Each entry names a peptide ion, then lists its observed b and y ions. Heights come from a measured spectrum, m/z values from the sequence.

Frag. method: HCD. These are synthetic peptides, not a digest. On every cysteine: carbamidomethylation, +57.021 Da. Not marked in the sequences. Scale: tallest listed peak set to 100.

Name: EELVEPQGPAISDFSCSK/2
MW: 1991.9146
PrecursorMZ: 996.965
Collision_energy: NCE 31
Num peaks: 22
147.113 2 y1
234.145 5 y2
259.092 51 b2
372.177 60 b3
394.175 9 y3
471.245 21 b4
481.208 11 y4
556.258 4 y10^2+
600.288 13 b5
628.276 13 y5
697.324 64 y13^2+
743.303 9 y6
761.846 2 y14^2+
830.335 45 y7
943.419 13 y8
979.473 1 b9
1014.456 4 y9
1111.509 27 y10
1168.530 46 y11
1296.589 2 y12
1393.642 100 y13
1522.684 11 y14

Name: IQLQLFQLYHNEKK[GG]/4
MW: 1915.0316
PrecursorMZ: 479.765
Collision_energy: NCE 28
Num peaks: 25
242.150 100 b2
261.156 23 y1
355.234 37 b3
385.201 27 y5^2+
389.251 3 y2
440.895 6 y9^3+
466.733 35 y6^2+
483.293 68 b4
518.293 6 y3
521.276 4 y11^3+
523.275 62 y7^2+
558.970 3 y12^3+
587.304 85 y8^2+
596.377 62 b5
632.336 39 y4
660.838 87 y9^2+
717.380 51 y10^2+
743.445 7 b6
769.395 19 y5
781.410 22 y11^2+
837.952 1 y12^2+
871.504 2 b7
932.458 16 y6
1045.542 7 y7
1173.601 3 y8

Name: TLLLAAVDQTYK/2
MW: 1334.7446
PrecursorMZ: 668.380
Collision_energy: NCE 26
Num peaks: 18
147.113 2 y1
215.139 65 b2
310.176 4 y2
328.223 59 b3
411.224 5 y3
441.307 11 b4
504.772 2 y9^2+
512.344 8 b5
539.282 7 y4
561.314 5 y10^2+
583.381 4 b6
654.309 18 y5
682.450 2 b7
753.378 29 y6
824.415 59 y7
895.452 100 y8
1008.536 56 y9
1121.620 37 y10